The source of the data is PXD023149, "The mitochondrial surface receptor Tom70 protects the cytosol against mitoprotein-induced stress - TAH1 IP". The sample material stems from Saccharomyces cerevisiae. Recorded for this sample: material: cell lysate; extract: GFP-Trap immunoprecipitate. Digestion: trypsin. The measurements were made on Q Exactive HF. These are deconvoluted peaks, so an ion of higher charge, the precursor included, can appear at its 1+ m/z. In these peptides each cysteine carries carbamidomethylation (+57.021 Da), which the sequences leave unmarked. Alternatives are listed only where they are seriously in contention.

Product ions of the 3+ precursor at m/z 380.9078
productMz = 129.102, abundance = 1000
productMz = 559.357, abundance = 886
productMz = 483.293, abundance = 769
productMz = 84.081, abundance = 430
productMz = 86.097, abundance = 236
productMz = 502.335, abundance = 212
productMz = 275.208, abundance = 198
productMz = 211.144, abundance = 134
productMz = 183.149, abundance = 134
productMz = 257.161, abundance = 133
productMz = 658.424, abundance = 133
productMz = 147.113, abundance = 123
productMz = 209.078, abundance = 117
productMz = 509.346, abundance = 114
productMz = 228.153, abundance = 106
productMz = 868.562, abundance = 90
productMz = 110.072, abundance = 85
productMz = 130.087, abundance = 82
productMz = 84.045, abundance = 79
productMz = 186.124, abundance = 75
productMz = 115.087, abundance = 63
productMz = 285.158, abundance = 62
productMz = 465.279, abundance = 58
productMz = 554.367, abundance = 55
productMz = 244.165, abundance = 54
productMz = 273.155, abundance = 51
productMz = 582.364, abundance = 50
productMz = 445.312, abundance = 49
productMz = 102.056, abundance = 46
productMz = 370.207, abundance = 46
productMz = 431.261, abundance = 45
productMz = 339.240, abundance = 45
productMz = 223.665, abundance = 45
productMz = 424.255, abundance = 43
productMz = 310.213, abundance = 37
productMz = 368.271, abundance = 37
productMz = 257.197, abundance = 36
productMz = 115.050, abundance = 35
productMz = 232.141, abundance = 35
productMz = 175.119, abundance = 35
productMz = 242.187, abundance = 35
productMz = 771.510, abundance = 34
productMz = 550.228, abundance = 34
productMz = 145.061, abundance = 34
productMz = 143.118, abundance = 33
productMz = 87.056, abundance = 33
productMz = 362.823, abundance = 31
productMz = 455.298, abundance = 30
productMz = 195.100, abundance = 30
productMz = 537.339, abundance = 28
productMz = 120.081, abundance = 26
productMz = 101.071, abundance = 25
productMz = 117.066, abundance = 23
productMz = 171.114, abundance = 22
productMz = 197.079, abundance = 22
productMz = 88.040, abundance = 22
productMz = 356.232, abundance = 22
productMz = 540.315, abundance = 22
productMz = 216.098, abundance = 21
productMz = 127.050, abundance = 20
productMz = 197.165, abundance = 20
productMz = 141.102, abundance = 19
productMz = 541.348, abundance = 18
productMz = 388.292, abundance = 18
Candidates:
1. SGKPLVGGGIKK (firm, 99%)
Formula: C51H93N15O14 | Precursor mass error: -0.9 ppm | Explained intensity: 80% | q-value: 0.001 | From protein: Translation machinery-associated protein 7 (TMA7, Q3E764) | Taxon: Saccharomyces cerevisiae | Order not fixed by the main ion series: S1-G2
Matched peaks: 84.081 = immonium K-17; 86.097 = immonium L/I; 87.056 = internal GG-28; 115.050 = internal GG; 117.066 = a2; 127.050 = b2-18; 129.102 = y1-18; 130.087 = y1-17; 143.118 = internal GI-28; 145.061 = b2; 147.113 = y1; 171.114 = internal GI; 183.149 = internal PL-28; 186.124 = internal GK; 211.144 = internal PL; 242.187 = internal IK; 257.197 = y2-18; 273.155 = b3; 275.208 = y2; 285.158 = internal GGGI; 310.213 = internal PLV; 339.240 = internal KPL; 356.232 = internal GGIK; 370.207 = b4; 388.292 = y3; 424.255 = internal PLVGG; 445.312 = y4; 455.298 = a5; 465.279 = b5-18; 483.293 = b5; 502.335 = y5; 554.367 = a6; 559.357 = y6; 582.364 = b6; 658.424 = y7; 771.510 = y8; 868.562 = y9